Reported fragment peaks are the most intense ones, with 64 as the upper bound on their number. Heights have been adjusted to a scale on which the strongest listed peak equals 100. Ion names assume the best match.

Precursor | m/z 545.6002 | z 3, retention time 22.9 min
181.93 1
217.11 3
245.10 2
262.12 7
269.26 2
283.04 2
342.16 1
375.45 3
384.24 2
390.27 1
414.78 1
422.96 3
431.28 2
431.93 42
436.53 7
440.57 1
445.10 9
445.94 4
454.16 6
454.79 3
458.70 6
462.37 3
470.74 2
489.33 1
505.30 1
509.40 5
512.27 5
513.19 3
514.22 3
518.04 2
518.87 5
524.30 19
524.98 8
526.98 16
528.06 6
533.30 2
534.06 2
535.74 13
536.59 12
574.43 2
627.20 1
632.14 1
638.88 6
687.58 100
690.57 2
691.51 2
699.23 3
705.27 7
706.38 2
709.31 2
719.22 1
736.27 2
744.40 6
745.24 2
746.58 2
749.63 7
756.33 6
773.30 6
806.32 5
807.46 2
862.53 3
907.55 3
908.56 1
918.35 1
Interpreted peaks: b2 = 262.12; y7++ = 431.93; y9++ = 524.98; y10++ = 574.43; y11++ = 638.88; y12++ = 687.58; b12++ = 709.31; y13++ = 744.40; b7 = 773.30; y7 = 862.53
Ranking:
#1 M[Oxidation]NPEVADIPDRYAK [0.99]
Formula: C70H111N19O24S
Monoisotopic mass: 1633.7770 Da
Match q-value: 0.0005
From protein: AAA family ATPase (FXB42_03320, A0A5D0WV11)
Residues the ladder does not order: A6-D7, I8-Y12, A13-K14

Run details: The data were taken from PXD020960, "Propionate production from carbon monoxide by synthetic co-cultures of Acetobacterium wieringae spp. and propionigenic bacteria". Species in the dataset: Acetobacterium wieringae and Anaerotignum neopropionicum DSM 3847. Cell pellets lysed in SDS buffer with sonication; 60 µg protein run shortly on SDS-PAGE, lane cut into four slices, reduced, alkylated, in-gel trypsin digested, C18 cleanup; nanoLC C18 reversed phase, LTQ-Orbitrap XL positive mode, data-dependent CID MS/MS, label-free quantitation. Sample conditions: strain: Acetobacterium wieringae strain JM + Anaerotignum neopropionicum DSM 3847; material: cell pellet; treatment: carbon monoxide with 20 mM acetate; medium: basal medium with 1 mM formate, 0.1 g/L yeast extract, 20 mM acetate, CO/N2/CO2 (50:30:20) headspace; time: day 15; extract: SDS lysate, in-gel trypsin digest; fraction: gel slice 3. Enzyme: trypsin. Precursor fragmentation: CID. Fragment tolerance: 0.5 m/z.